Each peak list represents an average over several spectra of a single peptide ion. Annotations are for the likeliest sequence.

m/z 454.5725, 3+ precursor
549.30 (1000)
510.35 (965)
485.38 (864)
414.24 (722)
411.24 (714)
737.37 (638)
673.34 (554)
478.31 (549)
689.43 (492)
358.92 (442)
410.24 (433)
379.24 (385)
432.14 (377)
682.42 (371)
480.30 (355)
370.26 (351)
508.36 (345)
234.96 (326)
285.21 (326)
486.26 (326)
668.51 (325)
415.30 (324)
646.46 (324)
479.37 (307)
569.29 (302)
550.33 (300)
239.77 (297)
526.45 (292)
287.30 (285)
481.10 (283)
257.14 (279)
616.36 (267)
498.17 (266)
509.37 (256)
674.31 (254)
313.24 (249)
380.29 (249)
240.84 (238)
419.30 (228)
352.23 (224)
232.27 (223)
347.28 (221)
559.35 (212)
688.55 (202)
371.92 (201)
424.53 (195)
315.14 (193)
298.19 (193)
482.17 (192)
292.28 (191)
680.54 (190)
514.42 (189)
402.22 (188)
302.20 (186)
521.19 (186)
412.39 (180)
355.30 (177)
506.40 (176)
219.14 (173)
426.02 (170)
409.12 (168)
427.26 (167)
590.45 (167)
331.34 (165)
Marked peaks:
- 232.27: y2 +GR
- 379.24: y3 +M(+15.99)
- 478.31: y4 +V
- 239.77: y4++
- 549.30: y5 +A
- 737.37: y7 +GM
- 257.14: b2 +QQ
- 370.26: b3 +I
- 313.24: b6++ +GVV
- 682.42: b7 +G
- 352.23: b3-H2O
- 508.36: b5-H2O
- 550.33: y5 isotope
Top candidate: QQIGVVGMAVM(+15.99)GR
Est. probability: 0.99
Intensity explained: 25%
Protein match: 6-phosphogluconate dehydrogenase, decarboxylating (gnd, P00350)
Residues: 4-16
Species: Escherichia coli
Order not fixed by the main ion series: G4-V6, G12-R13

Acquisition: The sample was sourced from Escherichia coli. The experiment used HCD for fragmentation. Fragment tolerance: 0.5 m/z.